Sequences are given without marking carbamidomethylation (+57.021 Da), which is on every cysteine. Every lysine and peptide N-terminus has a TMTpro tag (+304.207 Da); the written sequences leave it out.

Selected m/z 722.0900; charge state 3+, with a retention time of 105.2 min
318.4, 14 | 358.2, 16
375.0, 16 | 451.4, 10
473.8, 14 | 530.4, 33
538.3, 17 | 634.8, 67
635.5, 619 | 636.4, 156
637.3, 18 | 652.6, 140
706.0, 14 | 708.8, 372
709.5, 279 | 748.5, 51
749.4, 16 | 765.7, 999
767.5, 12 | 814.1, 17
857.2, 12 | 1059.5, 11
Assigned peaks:
* 538.3 = y2 +SK
* 635.5 = y3 +P
* 748.5 = y4 +L
* 530.4 = b7 2+
* 652.6 = b9 2+ +DE
* 708.8 = b10 2+ +I
* 765.7 = b11 2+ +L
* 636.4 = y3 iso1
* 749.4 = y4 iso1
Proposed sequence: CATPVIIDEILPSK (confidence 0.90)
Modified residues: only the fixed ones; Elemental formula: C85[13C]14H168N18[15N]4O28S; Monoisotopic mass: 2163.2470 Da; Intensity explained: 83%; Backbone bonds with an ion: 5 of 13; Protein match: Targeting protein for Xklp2 (TPX2, Q9ULW0); Protein's organism: Homo sapiens; Neutral mass: 2163.248 Da; Residues whose order the peaks leave open: C1-I7, D8-E9, S13-K14

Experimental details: The analysed material came from Homo sapiens. enzyme=trypsin. Mass spectrometer Orbitrap Fusion Lumos, fragmentation CID. Low-resolution MS/MS; allow 0.5 m/z on fragment masses.